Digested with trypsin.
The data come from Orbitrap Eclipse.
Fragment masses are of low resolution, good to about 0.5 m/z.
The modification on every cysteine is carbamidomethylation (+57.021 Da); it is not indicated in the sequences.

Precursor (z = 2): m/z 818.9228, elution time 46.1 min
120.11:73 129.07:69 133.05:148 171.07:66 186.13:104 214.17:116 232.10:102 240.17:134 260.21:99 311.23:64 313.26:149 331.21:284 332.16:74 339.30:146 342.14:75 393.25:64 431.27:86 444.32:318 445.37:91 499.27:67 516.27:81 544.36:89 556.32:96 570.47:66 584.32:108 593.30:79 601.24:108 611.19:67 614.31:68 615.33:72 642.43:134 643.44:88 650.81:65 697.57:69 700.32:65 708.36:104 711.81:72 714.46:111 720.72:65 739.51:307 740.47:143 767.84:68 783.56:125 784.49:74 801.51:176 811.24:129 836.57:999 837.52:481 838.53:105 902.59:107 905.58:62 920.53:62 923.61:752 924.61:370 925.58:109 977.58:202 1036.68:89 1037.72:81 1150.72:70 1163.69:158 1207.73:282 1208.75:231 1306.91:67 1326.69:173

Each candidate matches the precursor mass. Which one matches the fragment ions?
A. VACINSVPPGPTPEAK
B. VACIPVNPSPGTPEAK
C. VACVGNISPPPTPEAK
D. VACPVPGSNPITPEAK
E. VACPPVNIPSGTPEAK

Answer: C

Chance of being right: 99%
Peak labels: b2 = 171.07 | b3-H2O = 313.26 | b3 = 331.21 | y4 = 444.32 | y4 isotope = 445.37 | b6-NH3 = 584.32 | b6 = 601.24 | y6 = 642.43 | b7-NH3 = 697.57 | b7 = 714.46 | y7 = 739.51 | y7 isotope = 740.47 | b8-H2O = 783.56 | b8 = 801.51 | y8 = 836.57 | y8 isotope = 837.52 | y9-H2O = 905.58 | y9 = 923.61 | y9 isotope = 924.61 | b10-H2O = 977.58 | y10 = 1036.68 | y11 = 1150.72 | y12 = 1207.73 | y12 isotope = 1208.75 | y13 = 1306.91